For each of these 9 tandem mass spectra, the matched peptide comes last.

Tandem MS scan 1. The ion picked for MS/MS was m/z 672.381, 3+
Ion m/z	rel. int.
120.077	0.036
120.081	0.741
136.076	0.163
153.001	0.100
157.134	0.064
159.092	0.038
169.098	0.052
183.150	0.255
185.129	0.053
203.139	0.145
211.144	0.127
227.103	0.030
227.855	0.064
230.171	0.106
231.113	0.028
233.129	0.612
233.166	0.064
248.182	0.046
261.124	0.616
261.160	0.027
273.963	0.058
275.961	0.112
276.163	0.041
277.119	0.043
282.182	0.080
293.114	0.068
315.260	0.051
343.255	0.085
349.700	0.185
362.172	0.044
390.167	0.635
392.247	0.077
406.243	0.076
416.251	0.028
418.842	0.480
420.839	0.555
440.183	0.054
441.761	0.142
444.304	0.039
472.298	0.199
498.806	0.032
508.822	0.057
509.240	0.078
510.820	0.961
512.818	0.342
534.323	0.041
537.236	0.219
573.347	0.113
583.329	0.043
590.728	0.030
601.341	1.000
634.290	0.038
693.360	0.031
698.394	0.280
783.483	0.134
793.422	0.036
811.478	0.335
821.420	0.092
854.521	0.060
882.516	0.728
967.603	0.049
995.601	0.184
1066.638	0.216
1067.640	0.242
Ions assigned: 203.139 [y2 +IA], 343.255 [b1 +(+229.16)-L], 472.298 [b2 +E], 601.341 [b3 +E], 698.394 [b4 +P], 811.478 [b5 +I], 882.516 [b6 +A], 995.601 [b7 +L], 1066.638 [b8 +A], 185.129 [y2-18], 583.329 [b3-18], 315.260 [a1], 444.304 [a2], 573.347 [a3], 783.483 [a5], 854.521 [a6], 967.603 [a7], 282.182 [int(PIA)], 390.167 [int(PYE)], 440.183 [int(YEF)], 537.236 [int(PYEF)], 120.081 [imm(F)], 136.076 [imm(Y)], 230.171 [cleaved tag], 1067.640 [b8 isotope]
Hits:
  (+229.16)-LEEPIALAPIPYEFIA 99%
Intensity explained: 51%
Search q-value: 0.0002
Protein's organism: Drosophila melanogaster
Residues whose order the peaks leave open: P9-F14, I15-A16

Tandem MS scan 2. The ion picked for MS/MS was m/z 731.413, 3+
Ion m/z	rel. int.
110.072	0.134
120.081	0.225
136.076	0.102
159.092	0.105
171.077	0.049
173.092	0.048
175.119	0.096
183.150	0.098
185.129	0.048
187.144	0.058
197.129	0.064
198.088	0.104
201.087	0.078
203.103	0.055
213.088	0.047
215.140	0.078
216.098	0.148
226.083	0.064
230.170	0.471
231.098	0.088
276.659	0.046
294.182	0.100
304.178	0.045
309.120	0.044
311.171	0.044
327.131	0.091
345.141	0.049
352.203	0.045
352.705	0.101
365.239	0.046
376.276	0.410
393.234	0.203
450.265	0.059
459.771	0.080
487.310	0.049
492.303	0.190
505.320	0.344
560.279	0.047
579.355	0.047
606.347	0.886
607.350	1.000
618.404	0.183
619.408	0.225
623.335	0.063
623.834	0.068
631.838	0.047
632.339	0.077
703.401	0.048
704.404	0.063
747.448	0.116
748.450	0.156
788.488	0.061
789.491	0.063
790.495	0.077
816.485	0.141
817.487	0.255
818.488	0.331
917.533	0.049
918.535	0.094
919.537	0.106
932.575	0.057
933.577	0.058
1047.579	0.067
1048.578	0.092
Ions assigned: 376.276 [y1 +K(+229.16)], 505.320 [y2 +E], 618.404 [y3 +I], 747.448 [y4 +E], 818.488 [y5 +A], 393.234 [b1 +(+229.16)-Y], 492.303 [b2 +V], 606.347 [b3 +N], 703.401 [b4 +P], 816.485 [b5 +L], 917.533 [b6 +T], 487.310 [y2-18], 365.239 [a1], 788.488 [a5], 311.171 [int(VNP)], 327.131 [int(TEN-18)], 345.141 [int(TEN)], 136.076 [imm(Y)], 230.170 [cleaved tag], 789.491 [a5 isotope]
Hits:
  (+229.16)-YVNPLTENTLAEIEK(+229.16) 99%
Intensity explained: 45%
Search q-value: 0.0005
Protein's organism: Drosophila melanogaster
Residues whose order the peaks leave open: E7-L10

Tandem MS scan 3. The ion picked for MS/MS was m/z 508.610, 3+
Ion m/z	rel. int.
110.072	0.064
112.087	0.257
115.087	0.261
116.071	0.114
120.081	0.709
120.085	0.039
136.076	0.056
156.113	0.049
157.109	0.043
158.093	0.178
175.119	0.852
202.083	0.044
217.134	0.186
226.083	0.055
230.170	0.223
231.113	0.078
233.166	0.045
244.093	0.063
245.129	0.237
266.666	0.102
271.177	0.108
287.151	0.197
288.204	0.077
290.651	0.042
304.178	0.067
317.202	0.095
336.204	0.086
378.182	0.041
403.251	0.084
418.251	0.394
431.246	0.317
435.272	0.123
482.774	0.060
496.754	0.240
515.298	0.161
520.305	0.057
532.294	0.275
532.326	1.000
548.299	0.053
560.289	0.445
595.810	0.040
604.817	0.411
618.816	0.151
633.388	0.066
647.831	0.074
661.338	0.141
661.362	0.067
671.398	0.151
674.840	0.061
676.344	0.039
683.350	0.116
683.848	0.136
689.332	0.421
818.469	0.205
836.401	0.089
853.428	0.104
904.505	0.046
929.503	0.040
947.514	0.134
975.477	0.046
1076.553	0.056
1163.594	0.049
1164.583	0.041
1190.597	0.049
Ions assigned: 175.119 [y1 +R], 288.204 [y2 +I], 435.272 [y3 +F], 532.326 [y4 +P], 266.666 [y4^2], 418.251 [y6^2 +FR], 482.774 [y7^2 +E], 317.202 [b1 +(+229.16)-S], 431.246 [b2 +N], 560.289 [b3 +E], 689.332 [b4 +E], 836.401 [b5 +F], 496.754 [b6^2 +R], 618.816 [b8^2 +PF], 157.109 [y1-18], 158.093 [y1-17], 271.177 [y2-17], 515.298 [y4-17], 671.398 [y5-17], 336.204 [y5-17^2], 818.469 [y6-17], 947.514 [y7-17], 1076.553 [y8-17], 1190.597 [y9-17], 975.477 [b6-17], 403.251 [a2], 532.294 [a3], 661.338 [a4], 217.134 [int(PF-28)], 226.083 [int(NE-18)], 244.093 [int(NE)], 245.129 [int(PF)], 304.178 [int(FR)], 548.299 [int(FRPF)], 112.087 [imm(R-17)], 120.081 [imm(F)], 230.170 [cleaved tag]
Hits:
  (+229.16)-SNEEFRPFIR 99%
Intensity explained: 77%
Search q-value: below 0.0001
Protein's organism: Drosophila melanogaster
Residues whose order the peaks leave open: none

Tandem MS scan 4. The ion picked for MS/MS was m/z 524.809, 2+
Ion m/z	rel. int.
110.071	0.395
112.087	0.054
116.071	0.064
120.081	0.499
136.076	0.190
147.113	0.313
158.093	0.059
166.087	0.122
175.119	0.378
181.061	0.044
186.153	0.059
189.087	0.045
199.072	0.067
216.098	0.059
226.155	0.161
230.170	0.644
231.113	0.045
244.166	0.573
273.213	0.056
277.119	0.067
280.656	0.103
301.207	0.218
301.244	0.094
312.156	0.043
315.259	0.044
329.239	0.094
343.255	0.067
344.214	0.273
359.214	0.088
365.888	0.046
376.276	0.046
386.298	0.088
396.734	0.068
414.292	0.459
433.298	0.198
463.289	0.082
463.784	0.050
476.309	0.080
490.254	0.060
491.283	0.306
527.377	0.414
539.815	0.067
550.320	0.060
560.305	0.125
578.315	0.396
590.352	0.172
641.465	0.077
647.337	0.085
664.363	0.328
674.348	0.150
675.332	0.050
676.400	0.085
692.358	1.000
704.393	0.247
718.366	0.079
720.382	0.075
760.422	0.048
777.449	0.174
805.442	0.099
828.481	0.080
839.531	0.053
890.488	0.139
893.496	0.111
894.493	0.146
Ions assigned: 175.119 [y1 +R], 720.382 [y6], 329.239 [b1 +(+229.16)-V], 476.309 [b2 +F], 590.352 [b3 +N], 704.393 [b4 +N], 158.093 [y1-17], 301.244 [a1], 676.400 [a4], 112.087 [imm(R-17)], 120.081 [imm(F)], 230.170 [cleaved tag]
Hits:
  (+229.16)-VFNNVAR 95%
Intensity explained: 23%
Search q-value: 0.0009
Protein's organism: Drosophila melanogaster
Residues whose order the peaks leave open: V5-A6

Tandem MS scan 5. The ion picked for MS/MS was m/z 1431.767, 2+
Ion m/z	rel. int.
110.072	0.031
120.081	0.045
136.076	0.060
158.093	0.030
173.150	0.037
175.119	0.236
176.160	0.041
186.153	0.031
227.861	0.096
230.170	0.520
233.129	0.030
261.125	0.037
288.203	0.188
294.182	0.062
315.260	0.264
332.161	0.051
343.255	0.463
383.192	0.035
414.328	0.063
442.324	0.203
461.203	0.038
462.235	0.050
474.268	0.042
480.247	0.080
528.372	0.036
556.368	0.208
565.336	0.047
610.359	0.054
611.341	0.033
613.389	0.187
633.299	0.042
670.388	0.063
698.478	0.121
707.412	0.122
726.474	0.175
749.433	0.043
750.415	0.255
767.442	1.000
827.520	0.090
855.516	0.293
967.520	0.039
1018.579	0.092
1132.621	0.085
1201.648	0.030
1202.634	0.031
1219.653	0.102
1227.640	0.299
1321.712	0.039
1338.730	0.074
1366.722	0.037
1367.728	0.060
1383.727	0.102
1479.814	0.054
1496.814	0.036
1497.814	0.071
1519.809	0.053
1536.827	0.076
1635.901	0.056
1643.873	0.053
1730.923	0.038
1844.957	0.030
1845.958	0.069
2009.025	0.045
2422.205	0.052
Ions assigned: 175.119 [y1 +R], 288.203 [y2 +L], 474.268 [y4 +GE], 670.388 [y6 +PV], 767.442 [y7 +P], 967.520 [y9 +AE], 1227.640 [y11 +PY], 1383.727 [y13 +GV], 1496.814 [y14 +L], 1643.873 [y15 +F], 1730.923 [y16 +S], 1844.957 [y17 +N], 343.255 [b1 +(+229.16)-L], 442.324 [b2 +V], 556.368 [b3 +N], 613.389 [b4 +G], 726.474 [b5 +L], 855.516 [b6 +E], 1018.579 [b7 +Y], 1132.621 [b8 +N], 1219.653 [b9 +S], 1366.722 [b10 +F], 1479.814 [b11 +L], 1536.827 [b12 +G], 1635.901 [b13 +V], 158.093 [y1-17], 749.433 [y7-18], 750.415 [y7-17], 1201.648 [b9-18], 1202.634 [b9-17], 1519.809 [b12-17], 315.260 [a1], 414.328 [a2], 528.372 [a3], 698.478 [a5], 827.520 [a6], 1338.730 [a10], 233.129 [int(PY-28)], 261.125 [int(PY)], 294.182 [int(PPV)], 332.161 [int(PYA)], 383.192 [int(PVGE)], 461.203 [int(PYAE)], 462.235 [int(NSFL)], 480.247 [int(PPVGE)], 120.081 [imm(F)], 136.076 [imm(Y)], 230.170 [cleaved tag], 1367.728 [b10 isotope]
Hits:
  (+229.16)-LVNGLEYNSFLGVPYAEPPVGELR 99%
Intensity explained: 89%
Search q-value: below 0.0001
Protein's organism: Drosophila melanogaster
Residues whose order the peaks leave open: P14-Y15, A16-E17, P19-V20, G21-E22

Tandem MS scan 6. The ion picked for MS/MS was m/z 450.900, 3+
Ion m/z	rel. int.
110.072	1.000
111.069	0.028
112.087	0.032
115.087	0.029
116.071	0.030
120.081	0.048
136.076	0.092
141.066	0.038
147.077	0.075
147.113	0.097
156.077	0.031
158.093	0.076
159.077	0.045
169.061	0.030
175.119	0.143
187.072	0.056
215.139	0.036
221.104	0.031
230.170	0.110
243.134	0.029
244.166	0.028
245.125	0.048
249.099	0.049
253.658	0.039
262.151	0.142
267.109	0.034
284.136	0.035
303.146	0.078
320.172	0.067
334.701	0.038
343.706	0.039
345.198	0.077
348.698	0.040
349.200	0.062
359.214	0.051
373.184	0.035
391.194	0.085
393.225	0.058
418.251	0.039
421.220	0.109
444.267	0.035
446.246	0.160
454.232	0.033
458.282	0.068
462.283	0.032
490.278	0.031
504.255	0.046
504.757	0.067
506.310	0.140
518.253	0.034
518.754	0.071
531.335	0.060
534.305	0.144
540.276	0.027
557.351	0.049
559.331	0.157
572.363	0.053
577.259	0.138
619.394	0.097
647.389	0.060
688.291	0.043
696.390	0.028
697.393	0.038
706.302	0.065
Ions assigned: 147.077 [y1 +Q], 284.136 [y2 +H], 359.214 [b1 +(+229.16)-E], 446.246 [b2 +S], 559.331 [b3 +L], 696.390 [b4 +H], 348.698 [b4^2], 267.109 [y2-17], 418.251 [a2], 531.335 [a3], 110.072 [imm(H)], 230.170 [cleaved tag]
Hits:
  (+229.16)-ESLHLEEHQ 95%
Intensity explained: 37%
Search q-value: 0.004
Residues whose order the peaks leave open: L5-E7

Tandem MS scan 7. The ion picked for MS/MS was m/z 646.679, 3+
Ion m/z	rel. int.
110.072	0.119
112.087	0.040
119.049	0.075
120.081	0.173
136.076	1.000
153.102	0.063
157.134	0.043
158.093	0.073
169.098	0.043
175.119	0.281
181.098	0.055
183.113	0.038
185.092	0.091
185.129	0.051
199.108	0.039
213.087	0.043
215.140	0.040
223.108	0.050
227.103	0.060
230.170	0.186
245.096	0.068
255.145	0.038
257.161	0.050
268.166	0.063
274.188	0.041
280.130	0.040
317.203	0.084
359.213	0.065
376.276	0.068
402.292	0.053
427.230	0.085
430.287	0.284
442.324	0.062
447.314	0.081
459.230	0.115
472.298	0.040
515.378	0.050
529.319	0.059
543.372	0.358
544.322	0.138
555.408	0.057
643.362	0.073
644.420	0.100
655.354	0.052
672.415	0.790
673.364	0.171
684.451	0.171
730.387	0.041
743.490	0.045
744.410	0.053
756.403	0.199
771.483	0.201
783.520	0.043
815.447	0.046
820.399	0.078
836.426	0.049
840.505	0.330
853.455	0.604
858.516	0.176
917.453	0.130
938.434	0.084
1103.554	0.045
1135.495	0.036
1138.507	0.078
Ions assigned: 175.119 [y1 +R], 274.188 [y2 +V], 544.322 [y5 +NGV], 673.364 [y6 +E], 820.399 [y7 +M(+15.99)], 917.453 [y8 +P], 459.230 [y8^2], 317.203 [b1 +(+229.16)-S], 430.287 [b2 +L], 543.372 [b3 +L], 672.415 [b4 +E], 771.483 [b5 +V], 858.516 [b6 +S], 158.093 [y1-17], 257.161 [y2-17], 655.354 [y6-18], 756.403 [y7-64], 853.455 [y8-64], 427.230 [y8-64^2], 1103.554 [y10-64], 840.505 [b6-18], 402.292 [a2], 515.378 [a3], 644.420 [a4], 743.490 [a5], 245.096 [int(PM(+15.99))], 112.087 [imm(R-17)], 136.076 [imm(Y)], 230.170 [cleaved tag]
Hits:
  (+229.16)-SLLEVSYPM(+15.99)ENGVVR 99%
Intensity explained: 72%
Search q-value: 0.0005
Protein's organism: Drosophila melanogaster
Residues whose order the peaks leave open: N11-V13

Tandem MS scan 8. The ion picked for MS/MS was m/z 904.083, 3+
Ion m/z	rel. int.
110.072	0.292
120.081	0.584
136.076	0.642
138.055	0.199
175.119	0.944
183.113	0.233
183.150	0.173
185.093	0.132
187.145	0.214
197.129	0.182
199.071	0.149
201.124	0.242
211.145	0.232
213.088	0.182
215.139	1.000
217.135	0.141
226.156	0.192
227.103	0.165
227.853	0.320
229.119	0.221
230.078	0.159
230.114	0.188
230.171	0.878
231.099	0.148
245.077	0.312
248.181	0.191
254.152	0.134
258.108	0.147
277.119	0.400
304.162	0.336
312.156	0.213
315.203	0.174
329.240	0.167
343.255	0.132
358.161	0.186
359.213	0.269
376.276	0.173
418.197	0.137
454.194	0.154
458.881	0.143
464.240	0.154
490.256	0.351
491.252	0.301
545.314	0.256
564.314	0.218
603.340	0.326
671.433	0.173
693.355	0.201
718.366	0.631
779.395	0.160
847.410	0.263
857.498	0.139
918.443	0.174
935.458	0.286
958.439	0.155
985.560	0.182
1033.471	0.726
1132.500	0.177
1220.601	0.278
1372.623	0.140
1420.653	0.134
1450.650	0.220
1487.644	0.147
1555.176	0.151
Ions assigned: 175.119 [y1 +R], 564.314 [y4 +EFL], 693.355 [y5 +E], 935.458 [y7 +NQ], 1220.601 [y10 +GEV], 359.213 [b1 +(+229.16)-E], 490.256 [b2 +M], 603.340 [b3 +I], 718.366 [b4 +D], 847.410 [b5 +E], 918.443 [b6 +A], 1033.471 [b7 +D], 358.161 [int(IDE)], 120.081 [imm(F)], 230.171 [cleaved tag]
Hits:
  (+229.16)-EMIDEADLDNDGEVNQEEFLR 99%
Intensity explained: 37%
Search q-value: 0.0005
Residues whose order the peaks leave open: L8-D11, G12-V14, N15-Q16, E18-L20

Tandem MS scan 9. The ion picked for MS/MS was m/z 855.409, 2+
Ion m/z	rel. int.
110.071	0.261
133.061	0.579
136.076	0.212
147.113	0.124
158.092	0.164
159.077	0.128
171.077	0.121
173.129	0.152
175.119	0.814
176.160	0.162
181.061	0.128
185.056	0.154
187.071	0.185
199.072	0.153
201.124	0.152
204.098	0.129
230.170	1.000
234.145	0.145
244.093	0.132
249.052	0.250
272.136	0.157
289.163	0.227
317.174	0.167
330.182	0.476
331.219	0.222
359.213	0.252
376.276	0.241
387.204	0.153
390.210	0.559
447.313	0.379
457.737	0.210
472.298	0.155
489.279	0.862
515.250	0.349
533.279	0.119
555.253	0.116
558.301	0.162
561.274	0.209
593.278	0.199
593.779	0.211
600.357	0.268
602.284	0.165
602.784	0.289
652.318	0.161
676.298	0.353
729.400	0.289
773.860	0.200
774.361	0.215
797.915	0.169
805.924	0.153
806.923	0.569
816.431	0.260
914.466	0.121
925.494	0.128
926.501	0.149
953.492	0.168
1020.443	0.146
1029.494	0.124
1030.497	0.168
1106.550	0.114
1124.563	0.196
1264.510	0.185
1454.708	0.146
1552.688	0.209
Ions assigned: 376.276 [y1 +K(+229.16)], 447.313 [y2 +A], 561.274 [b3 +(+229.16)-SED], 676.298 [b4 +D], 533.279 [a3], 230.170 [cleaved tag]
Hits:
  (+229.16)-SEDDVEDEDAK(+229.16) 90%
Intensity explained: 15%
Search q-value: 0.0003
Residues whose order the peaks leave open: S1-D3, V5-D9

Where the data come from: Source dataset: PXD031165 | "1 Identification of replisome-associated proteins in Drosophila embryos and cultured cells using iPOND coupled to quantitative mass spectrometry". The sample analysed here came from Drosophila melanogaster. Sample details: extract: iPOND streptavidin pull-down of EdU-labelled nascent chromatin; multiplexed conditions: EdU pulse and thymidine chase replicates. Proteolysis: trypsin. Fragmentation was carried out by HCD.